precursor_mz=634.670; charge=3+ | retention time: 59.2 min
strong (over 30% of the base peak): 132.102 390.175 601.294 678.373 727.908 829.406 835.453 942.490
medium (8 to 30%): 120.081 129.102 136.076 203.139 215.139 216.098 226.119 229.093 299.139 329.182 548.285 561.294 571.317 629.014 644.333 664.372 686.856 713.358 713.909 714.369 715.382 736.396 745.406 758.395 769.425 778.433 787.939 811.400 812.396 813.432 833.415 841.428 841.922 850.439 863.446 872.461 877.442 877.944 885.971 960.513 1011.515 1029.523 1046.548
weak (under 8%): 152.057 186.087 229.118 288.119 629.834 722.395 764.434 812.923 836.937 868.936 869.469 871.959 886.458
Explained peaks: 132.102 -> y1 +I | 203.139 -> y2 +A | 644.333 -> y7 | 960.513 -> y10 +SKT | 601.294 -> b5 | 829.406 -> b7 +LD | 942.490 -> b8 +I | 1029.523 -> b9 +S | 629.834 -> b11++ +KT | 686.856 -> b12++ +N | 736.396 -> b13++ +V | 850.439 -> b16++ +NGG | 811.400 -> b7-H2O | 1011.515 -> b9-H2O | 812.923 -> b15-H2O++ | 841.428 -> b16-H2O++ | 841.922 -> b16-NH3++ | 877.442 -> b17-NH3++ | 186.087 -> int. GGA | 216.098 -> int. TN | 229.093 -> int. NGG | 229.118 -> int. LD | 813.432 -> b15-H2O++ iso1 | 877.944 -> b17-NH3++ iso1
Suggested sequence: ERSLDLDISKTNVNGGAI
Conf.: 99%
Modified residues: none; Chemical formula: C79H136N24O30; Calculated monoisotopic mass: 1900.9854 Da; Intensity explained: 46%; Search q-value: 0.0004; Species: Homo sapiens; Residues the ladder does not order: E1-D5, L6-D7, K10-T11, N14-G16

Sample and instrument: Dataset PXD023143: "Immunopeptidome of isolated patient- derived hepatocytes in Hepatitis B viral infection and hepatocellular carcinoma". Sample from Homo sapiens. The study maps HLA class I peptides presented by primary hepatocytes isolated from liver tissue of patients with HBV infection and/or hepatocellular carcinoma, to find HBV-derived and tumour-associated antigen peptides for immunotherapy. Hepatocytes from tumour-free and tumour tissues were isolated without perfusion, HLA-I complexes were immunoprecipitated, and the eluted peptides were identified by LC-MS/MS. Sample details: extract: HLA-I bound peptides (immunoprecipitation). The peptides were measured without protease digestion. Mass spectrometer Orbitrap Fusion Lumos, fragmentation HCD.